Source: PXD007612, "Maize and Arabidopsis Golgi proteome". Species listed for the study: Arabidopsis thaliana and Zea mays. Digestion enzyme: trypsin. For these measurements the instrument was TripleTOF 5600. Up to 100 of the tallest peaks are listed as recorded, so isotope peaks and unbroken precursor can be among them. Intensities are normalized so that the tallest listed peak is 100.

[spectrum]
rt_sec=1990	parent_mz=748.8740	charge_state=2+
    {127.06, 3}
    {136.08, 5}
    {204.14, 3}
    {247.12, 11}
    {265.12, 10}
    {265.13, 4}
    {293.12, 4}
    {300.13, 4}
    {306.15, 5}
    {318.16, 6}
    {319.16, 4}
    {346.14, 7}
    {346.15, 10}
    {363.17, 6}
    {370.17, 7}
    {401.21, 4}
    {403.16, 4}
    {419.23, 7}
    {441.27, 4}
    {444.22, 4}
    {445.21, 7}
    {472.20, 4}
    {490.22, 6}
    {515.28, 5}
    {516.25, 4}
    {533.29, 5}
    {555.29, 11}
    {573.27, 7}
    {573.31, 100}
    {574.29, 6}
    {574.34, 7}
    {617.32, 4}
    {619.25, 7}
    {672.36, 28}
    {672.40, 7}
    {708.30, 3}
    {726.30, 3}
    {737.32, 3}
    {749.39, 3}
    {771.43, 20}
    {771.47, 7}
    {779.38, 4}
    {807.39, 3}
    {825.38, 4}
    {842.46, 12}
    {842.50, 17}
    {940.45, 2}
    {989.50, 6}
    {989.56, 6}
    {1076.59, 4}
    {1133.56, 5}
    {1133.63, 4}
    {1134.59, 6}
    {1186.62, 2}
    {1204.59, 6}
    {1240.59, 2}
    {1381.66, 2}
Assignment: EYAGSFAVVPGSGAGK (0.99)
Modifications: none
Molecular formula: C67H101N17O22
Monoisotopic mass: 1495.7307 Da
Mass error: +1.8 ppm
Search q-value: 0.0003
Neutral mass: 1495.733 Da
Marked peaks:
ion	m/z
Imm-Y	136.08
y2	204.14
a2	265.12
b2	293.12
internal-SFA	306.15
b3-H2O	346.14
internal-AGSF	363.17
internal-PGSGA	370.17
y5-H2O	401.21
b4-H2O	403.16
y5	419.23
y7-H2O	555.29
y7	573.31
y8	672.36
b7-H2O	708.30
b7	726.30
y9	771.43
b8-H2O	807.39
b8	825.38
y10	842.46
y11	989.56
y12	1076.59
y13	1133.63
y14-H2O	1186.62
y14	1204.59